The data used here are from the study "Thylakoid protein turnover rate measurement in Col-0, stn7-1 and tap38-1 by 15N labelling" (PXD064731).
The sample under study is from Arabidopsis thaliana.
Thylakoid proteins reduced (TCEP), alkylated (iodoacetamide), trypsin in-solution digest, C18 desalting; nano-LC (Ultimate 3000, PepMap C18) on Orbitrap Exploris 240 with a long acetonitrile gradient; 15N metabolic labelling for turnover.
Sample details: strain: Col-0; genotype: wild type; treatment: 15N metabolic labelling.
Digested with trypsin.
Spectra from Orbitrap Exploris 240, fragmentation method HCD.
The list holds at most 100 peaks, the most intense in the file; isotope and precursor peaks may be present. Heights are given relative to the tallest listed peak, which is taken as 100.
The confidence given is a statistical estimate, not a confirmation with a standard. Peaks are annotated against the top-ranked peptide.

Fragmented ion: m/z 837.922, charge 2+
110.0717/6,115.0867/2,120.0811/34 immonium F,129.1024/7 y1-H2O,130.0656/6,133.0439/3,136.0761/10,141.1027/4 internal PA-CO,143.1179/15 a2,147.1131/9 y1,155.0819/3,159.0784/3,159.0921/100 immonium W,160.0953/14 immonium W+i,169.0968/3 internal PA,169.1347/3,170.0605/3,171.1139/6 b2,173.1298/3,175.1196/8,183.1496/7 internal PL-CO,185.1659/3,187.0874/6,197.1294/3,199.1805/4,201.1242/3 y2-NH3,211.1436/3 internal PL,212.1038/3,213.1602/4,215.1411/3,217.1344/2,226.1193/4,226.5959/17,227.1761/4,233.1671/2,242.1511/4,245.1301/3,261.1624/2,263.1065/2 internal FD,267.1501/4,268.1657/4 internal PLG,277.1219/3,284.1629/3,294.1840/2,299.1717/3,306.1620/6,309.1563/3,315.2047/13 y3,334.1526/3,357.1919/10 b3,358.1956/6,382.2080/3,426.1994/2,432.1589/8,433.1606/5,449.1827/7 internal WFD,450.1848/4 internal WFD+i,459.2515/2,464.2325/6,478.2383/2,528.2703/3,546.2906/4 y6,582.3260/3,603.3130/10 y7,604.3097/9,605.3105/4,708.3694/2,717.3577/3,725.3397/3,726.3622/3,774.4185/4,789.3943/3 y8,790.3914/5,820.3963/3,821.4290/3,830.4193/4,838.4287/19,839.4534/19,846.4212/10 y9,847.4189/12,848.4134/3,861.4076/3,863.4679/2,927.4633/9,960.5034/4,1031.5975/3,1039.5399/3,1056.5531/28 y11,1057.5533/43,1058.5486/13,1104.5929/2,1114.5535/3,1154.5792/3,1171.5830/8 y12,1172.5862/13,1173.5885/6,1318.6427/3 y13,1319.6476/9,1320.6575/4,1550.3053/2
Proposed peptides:
- GLWFDPLGWGSGSPAK (0.99)
Elemental formula: C80H111N19O21 | Monoisotopic mass: 1673.8202 Da | Bond coverage: 10 of 15 | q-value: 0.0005